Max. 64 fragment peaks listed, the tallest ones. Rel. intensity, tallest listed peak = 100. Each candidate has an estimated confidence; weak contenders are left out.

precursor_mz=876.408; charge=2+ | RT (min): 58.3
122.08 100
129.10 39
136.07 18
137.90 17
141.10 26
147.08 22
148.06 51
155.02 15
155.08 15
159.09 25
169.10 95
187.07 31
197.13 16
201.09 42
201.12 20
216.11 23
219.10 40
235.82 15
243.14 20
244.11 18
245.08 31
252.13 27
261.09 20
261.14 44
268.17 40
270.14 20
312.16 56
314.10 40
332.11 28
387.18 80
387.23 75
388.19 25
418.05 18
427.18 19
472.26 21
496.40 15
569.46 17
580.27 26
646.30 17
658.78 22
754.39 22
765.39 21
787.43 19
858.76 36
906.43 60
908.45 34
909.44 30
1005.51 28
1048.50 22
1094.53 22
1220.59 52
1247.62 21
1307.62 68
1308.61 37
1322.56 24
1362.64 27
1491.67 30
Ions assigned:
y(1) 148.06
y(2) 261.14
y(7) 906.43
y(8) 1005.51
y(10) 1220.59
y(11) 1307.62
b(2) 245.08
b(3) 332.11
b(12) 1362.64
b(13) 1491.67
y(2)-H2O 243.14
b(3)-H2O 314.10
b(4)-H2O 427.18
Top candidate: EDSLSSQVRTQMELE
Confidence: secure
Close rivals: none
Cleavages seen: 9 of 14; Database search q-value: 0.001; Neutral mass: 1750.801 Da; Order not shown by the fragments: E1-D2, S6-Q7, R9-M12

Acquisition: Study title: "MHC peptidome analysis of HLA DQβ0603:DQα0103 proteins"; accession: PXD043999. The sample material stems from Homo sapiens. Recorded for this sample: material: EBV-transformed B cell line, HLA-DQ peptidome. Which protease was used? None; the peptides were measured undigested. For these measurements the instrument was Q Exactive and fragmentation was done by HCD.